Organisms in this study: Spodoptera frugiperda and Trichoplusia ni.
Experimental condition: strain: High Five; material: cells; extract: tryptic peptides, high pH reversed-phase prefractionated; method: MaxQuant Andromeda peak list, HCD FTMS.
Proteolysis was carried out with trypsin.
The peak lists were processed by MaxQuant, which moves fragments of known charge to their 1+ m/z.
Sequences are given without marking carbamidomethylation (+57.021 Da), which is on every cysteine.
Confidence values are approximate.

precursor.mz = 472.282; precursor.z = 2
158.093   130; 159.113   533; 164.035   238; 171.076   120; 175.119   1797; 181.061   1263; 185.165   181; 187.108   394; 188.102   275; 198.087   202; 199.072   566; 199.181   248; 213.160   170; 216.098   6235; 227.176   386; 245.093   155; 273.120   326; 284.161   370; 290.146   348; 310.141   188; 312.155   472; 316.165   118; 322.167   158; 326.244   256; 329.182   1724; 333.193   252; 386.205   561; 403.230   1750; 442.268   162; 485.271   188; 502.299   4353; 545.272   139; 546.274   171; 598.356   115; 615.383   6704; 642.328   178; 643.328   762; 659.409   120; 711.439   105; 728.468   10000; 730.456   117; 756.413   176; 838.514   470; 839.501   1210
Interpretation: SQLLVIDR - 0.50; alternatively SQLLVLDR - 0.50
Precursor neutral mass: 942.549 Da
Peak identities (best match): y1-NH3 at 158.093 | y1 at 175.119 | int. LV-CO at 185.165 | a2 at 188.102 | b2-H2O at 198.087 | b2-NH3 at 199.072 | int. LL-CO at 199.181 | int. LV at 213.160 | b2 at 216.098 | int. LL at 227.176 | y2-NH3 at 273.120 | y2 at 290.146 | b3-NH3 at 312.155 | int. LLV at 326.244 | b3 at 329.182 | y3-NH3 at 386.205 | y3 at 403.230 | b4 at 442.268 | y4-NH3 at 485.271 | y4 at 502.299 | y5-NH3 at 598.356 | y5 at 615.383 | y6-NH3 at 711.439 | y6 at 728.468 | y7-H2O at 838.514 | y7-NH3 at 839.501